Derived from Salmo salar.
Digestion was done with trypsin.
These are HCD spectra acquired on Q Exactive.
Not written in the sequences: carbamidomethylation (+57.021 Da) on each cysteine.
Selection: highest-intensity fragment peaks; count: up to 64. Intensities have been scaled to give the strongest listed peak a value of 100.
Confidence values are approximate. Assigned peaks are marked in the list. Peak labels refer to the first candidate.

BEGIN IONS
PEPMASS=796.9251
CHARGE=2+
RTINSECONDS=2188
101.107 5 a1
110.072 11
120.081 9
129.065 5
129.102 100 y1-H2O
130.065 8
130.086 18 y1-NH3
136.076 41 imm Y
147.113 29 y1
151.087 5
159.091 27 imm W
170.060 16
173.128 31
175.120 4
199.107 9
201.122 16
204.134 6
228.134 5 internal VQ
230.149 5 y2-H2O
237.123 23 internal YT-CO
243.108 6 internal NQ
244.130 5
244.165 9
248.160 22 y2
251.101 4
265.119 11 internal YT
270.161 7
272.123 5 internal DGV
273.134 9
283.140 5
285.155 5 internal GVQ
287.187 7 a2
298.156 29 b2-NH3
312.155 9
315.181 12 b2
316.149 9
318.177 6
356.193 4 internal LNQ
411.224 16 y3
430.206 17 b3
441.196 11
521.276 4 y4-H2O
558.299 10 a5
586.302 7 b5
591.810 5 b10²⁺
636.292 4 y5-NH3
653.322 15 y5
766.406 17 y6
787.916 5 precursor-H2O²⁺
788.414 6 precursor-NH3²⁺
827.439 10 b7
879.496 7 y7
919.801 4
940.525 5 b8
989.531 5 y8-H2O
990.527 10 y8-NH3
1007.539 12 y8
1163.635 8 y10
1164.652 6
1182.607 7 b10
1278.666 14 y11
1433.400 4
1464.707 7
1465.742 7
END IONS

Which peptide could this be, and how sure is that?
KWDGVQILNQYTK
P(correct): 0.99
Could also be: none close

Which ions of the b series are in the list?
b2, b3, b5, b7, b8 and b10.

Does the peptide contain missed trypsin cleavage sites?
1; cleavage was missed after K1.

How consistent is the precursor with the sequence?
The computed m/z is 796.9252; the error is therefore -0.1 ppm.